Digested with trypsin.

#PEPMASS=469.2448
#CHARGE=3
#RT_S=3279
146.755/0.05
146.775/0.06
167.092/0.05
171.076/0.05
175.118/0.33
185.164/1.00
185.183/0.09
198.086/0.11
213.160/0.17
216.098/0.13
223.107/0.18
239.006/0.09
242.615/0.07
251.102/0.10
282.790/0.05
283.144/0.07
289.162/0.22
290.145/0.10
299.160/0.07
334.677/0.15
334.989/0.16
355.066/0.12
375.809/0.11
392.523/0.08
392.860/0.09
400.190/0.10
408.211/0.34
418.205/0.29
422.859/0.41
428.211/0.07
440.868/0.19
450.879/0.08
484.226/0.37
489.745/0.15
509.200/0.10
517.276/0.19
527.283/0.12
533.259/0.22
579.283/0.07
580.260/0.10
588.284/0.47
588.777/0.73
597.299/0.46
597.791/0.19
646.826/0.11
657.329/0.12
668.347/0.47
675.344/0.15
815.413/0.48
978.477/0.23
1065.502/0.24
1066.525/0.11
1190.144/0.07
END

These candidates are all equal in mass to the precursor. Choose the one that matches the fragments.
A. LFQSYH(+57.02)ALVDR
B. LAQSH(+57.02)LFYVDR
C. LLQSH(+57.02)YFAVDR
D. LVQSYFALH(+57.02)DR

It is D, LVQSYFALH(+57.02)DR.

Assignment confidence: 90%
Fragment ions: 175.118 -> y1+, 290.145 -> y2+, 484.226 -> y3+, 242.615 -> y3++, 299.160 -> y4++, 668.347 -> y5+, 334.677 -> y5++, 815.413 -> y6+, 408.211 -> y6++, 978.477 -> y7+, 489.745 -> y7++, 1065.502 -> y8+, 533.259 -> y8++, 646.826 -> y10++, 213.160 -> b2+, 588.284 -> y9-H2O++, 588.777 -> y9-NH3++, 185.164 -> a2+, 198.086 -> int QS-H2O, 216.098 -> int QS, 223.107 -> int SY-CO, 251.102 -> int SY